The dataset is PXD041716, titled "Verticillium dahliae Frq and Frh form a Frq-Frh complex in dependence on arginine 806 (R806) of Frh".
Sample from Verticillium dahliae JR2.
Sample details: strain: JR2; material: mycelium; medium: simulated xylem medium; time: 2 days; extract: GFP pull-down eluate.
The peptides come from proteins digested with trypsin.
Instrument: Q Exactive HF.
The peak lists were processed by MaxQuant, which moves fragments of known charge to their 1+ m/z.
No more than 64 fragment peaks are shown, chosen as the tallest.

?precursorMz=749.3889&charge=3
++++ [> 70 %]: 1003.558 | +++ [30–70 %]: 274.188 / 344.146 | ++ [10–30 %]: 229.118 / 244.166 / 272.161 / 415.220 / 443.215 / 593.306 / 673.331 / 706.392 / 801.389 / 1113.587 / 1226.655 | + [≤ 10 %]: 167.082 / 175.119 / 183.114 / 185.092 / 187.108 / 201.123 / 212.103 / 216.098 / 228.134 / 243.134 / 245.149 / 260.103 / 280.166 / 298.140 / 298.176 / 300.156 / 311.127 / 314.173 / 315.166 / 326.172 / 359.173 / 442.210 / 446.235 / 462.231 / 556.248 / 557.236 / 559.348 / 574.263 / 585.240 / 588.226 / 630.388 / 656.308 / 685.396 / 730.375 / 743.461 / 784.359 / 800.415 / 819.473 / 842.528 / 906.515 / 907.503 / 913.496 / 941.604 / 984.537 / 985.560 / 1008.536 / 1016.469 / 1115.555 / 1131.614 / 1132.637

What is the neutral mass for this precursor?
By the relation M = (m/z − 1.00728) × 3, M is 2245.145 Da.

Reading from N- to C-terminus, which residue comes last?
It is arginine (R).

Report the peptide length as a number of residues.
20 amino acid residues.

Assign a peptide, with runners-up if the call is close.
LDDVPNFTNVQPSLLFGDVR
Probability: 99%

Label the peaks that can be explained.
167.082: internal PS-H2O | 175.119: y1 | 185.092: internal PS | 201.123: a2 | 212.103: internal PN | 216.098: internal TN | 228.134: internal VQ | 229.118: b2 | 274.188: y2 | 280.166: internal PSL-H2O | 298.176: internal PSL | 315.166: internal TNV | 344.146: b3 | 359.173: internal PNF | 415.220: a4 | 443.215: b4 | 446.235: y4 | 574.263: internal PNFTN | 593.306: y5 | 673.331: internal PNFTNV | 706.392: y6 | 784.359: b7-NH3 | 819.473: y7 | 1003.558: y9 | 1016.469: b9 | 1131.614: y10